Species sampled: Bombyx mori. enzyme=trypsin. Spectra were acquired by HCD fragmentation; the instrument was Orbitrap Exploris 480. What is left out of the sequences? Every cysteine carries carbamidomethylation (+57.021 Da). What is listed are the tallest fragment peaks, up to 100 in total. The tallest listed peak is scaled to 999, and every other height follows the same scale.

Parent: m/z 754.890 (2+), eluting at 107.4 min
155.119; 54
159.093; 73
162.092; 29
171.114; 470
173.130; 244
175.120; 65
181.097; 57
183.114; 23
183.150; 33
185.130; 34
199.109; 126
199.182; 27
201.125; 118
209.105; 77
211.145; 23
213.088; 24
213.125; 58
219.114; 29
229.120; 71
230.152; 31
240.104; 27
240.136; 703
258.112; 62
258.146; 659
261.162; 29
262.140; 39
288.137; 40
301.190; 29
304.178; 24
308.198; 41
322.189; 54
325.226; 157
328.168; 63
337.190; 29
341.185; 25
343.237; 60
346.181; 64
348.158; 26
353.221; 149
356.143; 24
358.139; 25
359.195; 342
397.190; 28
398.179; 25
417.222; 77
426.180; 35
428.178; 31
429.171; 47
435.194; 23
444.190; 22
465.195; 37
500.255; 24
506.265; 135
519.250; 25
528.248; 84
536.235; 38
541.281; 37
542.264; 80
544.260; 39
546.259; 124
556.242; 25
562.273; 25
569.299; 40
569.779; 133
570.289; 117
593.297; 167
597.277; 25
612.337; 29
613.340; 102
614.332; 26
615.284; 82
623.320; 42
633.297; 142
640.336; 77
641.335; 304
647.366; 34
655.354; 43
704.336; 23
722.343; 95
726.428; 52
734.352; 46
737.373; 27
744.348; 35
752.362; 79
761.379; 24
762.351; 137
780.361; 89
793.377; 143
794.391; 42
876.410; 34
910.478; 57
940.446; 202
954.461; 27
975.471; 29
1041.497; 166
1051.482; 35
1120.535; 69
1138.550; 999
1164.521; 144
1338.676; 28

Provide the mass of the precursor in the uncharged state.
1507.765 Da, where the mass equals 2 times (m/z − 1.00728).

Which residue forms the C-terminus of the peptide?
Lysine (K).

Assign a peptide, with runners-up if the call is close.
GLSIPTFAESFPDK
Confidence in the match: 99%

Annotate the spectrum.
1138.550 (y10), 240.136 (b3-H2O), 258.146 (b3), 171.114 (b2), 359.195 (y3), 173.130 (int(LS-CO)), 940.446 (y8), 593.297 (y5), 1041.497 (y9), 353.221 (b4-H2O), 793.377 (y7), 633.297 (int(PTFAES)), 506.265 (y4), 569.779 (y10++), 199.109 (int(PT)), 546.259 (int(PTFAE)), 201.125 (int(LS)), 722.343 (y6), 1120.535 (y10-H2O), 346.181 (int(PTF)), 328.168 (int(PTF-H2O)), 181.097 (int(PT-H2O)), 262.140 (y2), 183.150 (int(IP-CO)), 230.152 (a3), 219.114 (int(FA)), 397.190 (y7++), 1338.676 (y12), 348.158 (int(FAE)), 341.185 (y3-H2O), 213.088 (int(PD)), 704.336 (y6-H2O), 435.194 (int(FAES)), 183.114 (int(LS-H2O)), 211.145 (int(IP))

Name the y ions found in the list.
y2, y3, y4, y5, y6, y7, y8, y9, y10 and y12.